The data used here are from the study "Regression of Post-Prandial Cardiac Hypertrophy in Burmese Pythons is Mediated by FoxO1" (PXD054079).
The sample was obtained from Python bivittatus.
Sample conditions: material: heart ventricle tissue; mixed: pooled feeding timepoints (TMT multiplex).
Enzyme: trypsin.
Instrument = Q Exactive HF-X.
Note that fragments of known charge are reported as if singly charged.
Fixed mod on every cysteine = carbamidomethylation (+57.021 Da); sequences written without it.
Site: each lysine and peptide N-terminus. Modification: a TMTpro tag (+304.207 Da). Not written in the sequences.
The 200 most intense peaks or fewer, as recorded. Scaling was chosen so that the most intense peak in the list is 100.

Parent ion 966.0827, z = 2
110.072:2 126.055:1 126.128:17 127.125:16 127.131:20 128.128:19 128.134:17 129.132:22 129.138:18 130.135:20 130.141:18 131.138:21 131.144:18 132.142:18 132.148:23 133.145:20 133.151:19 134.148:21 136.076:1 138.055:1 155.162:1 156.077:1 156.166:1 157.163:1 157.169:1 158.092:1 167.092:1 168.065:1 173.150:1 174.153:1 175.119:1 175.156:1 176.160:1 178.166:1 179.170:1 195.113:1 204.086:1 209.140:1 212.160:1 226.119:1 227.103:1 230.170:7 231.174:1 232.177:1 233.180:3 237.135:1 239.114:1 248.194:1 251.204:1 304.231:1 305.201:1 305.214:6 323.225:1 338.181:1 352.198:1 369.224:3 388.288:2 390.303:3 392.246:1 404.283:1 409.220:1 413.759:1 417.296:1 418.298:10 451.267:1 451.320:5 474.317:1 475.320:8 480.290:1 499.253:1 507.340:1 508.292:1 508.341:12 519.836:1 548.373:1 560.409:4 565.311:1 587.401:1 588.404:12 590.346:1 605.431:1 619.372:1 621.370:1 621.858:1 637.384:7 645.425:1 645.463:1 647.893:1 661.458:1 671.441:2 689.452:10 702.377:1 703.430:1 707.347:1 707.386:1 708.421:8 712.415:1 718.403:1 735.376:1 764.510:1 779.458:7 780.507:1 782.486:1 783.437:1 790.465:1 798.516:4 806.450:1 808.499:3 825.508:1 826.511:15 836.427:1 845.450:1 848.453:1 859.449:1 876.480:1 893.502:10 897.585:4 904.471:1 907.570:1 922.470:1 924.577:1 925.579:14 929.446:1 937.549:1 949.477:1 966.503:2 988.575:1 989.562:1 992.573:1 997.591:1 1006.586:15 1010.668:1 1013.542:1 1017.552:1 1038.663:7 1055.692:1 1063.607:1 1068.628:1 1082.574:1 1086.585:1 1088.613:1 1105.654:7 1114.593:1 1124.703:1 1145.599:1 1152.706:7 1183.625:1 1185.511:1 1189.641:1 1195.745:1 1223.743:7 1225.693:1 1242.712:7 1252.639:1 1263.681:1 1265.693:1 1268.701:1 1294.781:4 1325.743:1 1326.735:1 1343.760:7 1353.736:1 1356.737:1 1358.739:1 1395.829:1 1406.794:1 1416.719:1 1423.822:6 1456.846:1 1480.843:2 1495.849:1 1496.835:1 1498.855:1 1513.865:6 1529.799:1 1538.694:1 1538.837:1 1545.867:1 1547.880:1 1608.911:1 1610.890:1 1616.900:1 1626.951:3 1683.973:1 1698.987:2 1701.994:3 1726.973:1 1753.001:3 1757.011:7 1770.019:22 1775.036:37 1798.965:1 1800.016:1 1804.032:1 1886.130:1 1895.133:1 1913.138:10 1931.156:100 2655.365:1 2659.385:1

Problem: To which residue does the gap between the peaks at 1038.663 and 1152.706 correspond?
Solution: Gap: 114.043 | Match: asparagine (N) | Residue mass: 114.043

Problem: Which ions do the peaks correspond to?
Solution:
110.072 Imm-H
126.128 tag reporter
127.125 tag reporter
127.131 tag reporter
128.128 tag reporter
128.134 tag reporter
129.132 tag reporter
129.138 tag reporter
130.135 tag reporter
130.141 tag reporter
131.138 tag reporter
131.144 tag reporter
132.142 tag reporter
132.148 tag reporter
133.145 tag reporter
133.151 tag reporter
134.148 tag reporter
209.140 int. HV-CO
237.135 int. HV
239.114 int. TH
305.214 cleaved tag
338.181 int. THV
352.198 int. ITH
390.303 a1+
409.220 int. GITH
418.298 b1+
451.267 int. ITHV
451.320 y1+
475.320 b2+
508.341 y2+
519.836 b7++
560.409 a3+
588.404 b3+
619.372 y3-H2O+
621.858 y9++
637.384 y3+
647.893 b10++
661.458 a4+
671.441 b4-H2O+
689.452 b4+
708.421 y4+
712.415 b11++
779.458 y5+
798.516 a5+
808.499 b5-H2O+
826.511 b5+
876.480 y6-NH3+
893.502 y6+
897.585 a6+
907.570 b6-H2O+
925.579 b6+
988.575 y7-H2O+
989.562 y7-NH3+
1006.586 y7+
1010.668 a7+
1038.663 b7+
1105.654 y8+
1152.706 b8+
1195.745 a9+
1223.743 b9+
1225.693 y9-NH3+
1242.712 y9+
1294.781 b10+
1325.743 y10-H2O+
1326.735 y10-NH3+
1343.760 y10+
1395.829 a11+
1406.794 b11-NH3+
1423.822 b11+
1456.846 y11+
1480.843 b12+
1495.849 y12-H2O+
1496.835 y12-NH3+
1513.865 y12+
1931.156 p+

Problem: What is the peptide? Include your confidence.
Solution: {"LGITHVLNAAEGK": "99%"}

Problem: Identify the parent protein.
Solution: Dual specificity protein phosphatase (DUSP3, A0A9F2QC40), residues 53 to 65.

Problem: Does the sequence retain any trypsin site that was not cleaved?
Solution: Zero.

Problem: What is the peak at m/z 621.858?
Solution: The peak at m/z 621.858 is assigned to y9++, which represents the last 9 residues (HVLNAAEGK), charge 2+.

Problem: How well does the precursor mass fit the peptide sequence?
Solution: The error is +0.6 ppm, given a calculated m/z of 966.0821.